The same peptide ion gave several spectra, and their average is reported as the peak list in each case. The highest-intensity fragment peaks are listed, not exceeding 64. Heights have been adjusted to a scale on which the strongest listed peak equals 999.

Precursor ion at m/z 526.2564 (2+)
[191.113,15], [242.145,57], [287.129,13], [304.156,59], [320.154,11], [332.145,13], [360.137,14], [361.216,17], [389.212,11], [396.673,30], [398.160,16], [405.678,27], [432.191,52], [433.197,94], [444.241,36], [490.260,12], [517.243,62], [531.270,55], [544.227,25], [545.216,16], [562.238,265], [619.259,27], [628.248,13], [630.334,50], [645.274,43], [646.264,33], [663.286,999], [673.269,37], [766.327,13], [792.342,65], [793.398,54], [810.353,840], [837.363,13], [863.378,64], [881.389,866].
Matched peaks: 304.156 -> y2, 433.197 -> y3, 562.238 -> y4, 663.286 -> y5, 332.145 -> y5++, 810.353 -> y6, 405.678 -> y6++, 881.389 -> y7, 242.145 -> b3, 389.212 -> b4, 490.260 -> b5, 287.129 -> y2-NH3, 544.227 -> y4-H2O, 545.216 -> y4-NH3, 645.274 -> y5-H2O, 646.264 -> y5-NH3, 792.342 -> y6-H2O, 396.673 -> y6-H2O++, 863.378 -> y7-H2O, 432.191 -> y7-H2O++, 361.216 -> a4, 517.243 -> precursor-H2O++, 320.154 -> internal AFT, 360.137 -> internal TEE
Top hit: GLAFTEEER (confidence 99%)
PTMs: none
Theoretical neutral mass: 1050.4982 Da
Intensity explained: 92%
Cleavages seen: 6 of 8

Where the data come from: The material is from Zea mays. The fragmentation method was CID.